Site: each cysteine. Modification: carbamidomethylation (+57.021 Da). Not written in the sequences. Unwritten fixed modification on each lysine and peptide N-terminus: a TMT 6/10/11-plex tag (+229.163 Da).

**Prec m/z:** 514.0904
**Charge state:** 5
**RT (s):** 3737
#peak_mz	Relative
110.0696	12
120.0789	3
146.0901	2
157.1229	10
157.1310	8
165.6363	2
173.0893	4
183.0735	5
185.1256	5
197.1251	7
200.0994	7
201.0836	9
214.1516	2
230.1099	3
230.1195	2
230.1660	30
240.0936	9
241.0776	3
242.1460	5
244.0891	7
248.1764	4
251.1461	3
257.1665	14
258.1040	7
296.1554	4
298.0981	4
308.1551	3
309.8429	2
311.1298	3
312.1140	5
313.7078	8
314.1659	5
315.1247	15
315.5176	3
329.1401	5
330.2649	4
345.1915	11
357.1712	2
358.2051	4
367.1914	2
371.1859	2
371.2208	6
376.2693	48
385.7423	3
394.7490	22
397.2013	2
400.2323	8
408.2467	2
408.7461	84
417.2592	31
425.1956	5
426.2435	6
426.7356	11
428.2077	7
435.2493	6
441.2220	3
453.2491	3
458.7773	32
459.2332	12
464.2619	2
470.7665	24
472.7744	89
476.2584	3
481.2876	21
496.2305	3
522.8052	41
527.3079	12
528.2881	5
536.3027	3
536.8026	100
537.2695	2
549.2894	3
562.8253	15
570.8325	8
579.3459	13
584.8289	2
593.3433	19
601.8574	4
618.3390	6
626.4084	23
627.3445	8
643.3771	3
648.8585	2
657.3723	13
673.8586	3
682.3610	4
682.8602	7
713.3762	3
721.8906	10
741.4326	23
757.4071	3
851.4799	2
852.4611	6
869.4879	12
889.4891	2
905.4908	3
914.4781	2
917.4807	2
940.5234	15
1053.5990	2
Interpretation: DNKQQLQEALAQDLHK (confident)
Molecular formula: C103[13C]12H191N28[15N]3O34; Share of listed intensity explained: 74%; Protein match: Aldehyde dehydrogenase family 3 member B1 (Aldh3b1, Q80VQ0); Protein positions: 39-54; Observed mass: 2565.416 Da
What each peak is: 536.8026 = b5²⁺; 472.7744 = b4²⁺; 408.7461 = b3²⁺; 376.2693 = y1; 230.1660 = cleaved tag; 470.7665 = y6²⁺; 741.4326 = y4; 626.4084 = y3; 593.3433 = b6²⁺; 562.8253 = y8²⁺; 315.1247 = int(AQD); 940.5234 = y6; 257.1665 = y2²⁺; 657.3723 = b7²⁺; 110.0696 = imm. H; 869.4879 = y5; 527.3079 = y7²⁺; 459.2332 = b2; 426.7356 = y5-NH3²⁺; 345.1915 = b1; 721.8906 = b8²⁺; 201.0836 = int(EA); 240.0936 = int(QE-H2O); 627.3445 = y9²⁺; 400.2323 = b3-NH3²⁺; 157.1310 = int(AL-CO); 313.7078 = y3²⁺; 244.0891 = int(QD); 428.2077 = int(LAQD); 682.8602 = y10-NH3²⁺; 258.1040 = int(QE); 200.0994 = int(AQ); 852.4611 = y5-NH3; 618.3390 = y9-H2O²⁺; 371.2208 = y4²⁺; 435.2493 = y5²⁺; 426.2435 = y5-H2O²⁺; 185.1256 = int(AL); 528.2881 = b5-NH3²⁺; 329.1401 = int(QEA); 242.1460 = int(QL); 314.1659 = int(EAL); 183.0735 = int(EA-H2O); 296.1554 = int(EAL-H2O); 173.0893 = int(EA-CO); 713.3762 = b8-NH3²⁺; 757.4071 = b9²⁺; 311.1298 = int(QEA-H2O); 230.1099 = int(QE-CO); 251.1461 = int(LH); 441.2220 = b2-H2O; 648.8585 = b7-NH3²⁺; 214.1516 = int(QL-CO); 464.2619 = b4-NH3²⁺; 1053.5990 = y7; 851.4799 = y5-H2O; 584.8289 = b6-NH3²⁺; 357.1712 = int(QDL); 371.1859 = int(LQE)

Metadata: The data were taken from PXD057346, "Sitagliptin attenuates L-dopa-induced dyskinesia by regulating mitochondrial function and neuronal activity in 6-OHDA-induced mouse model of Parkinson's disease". Organism: Mus musculus. The proteins had been digested by trypsin. Which instrument and fragmentation? Orbitrap Exploris 240 and HCD.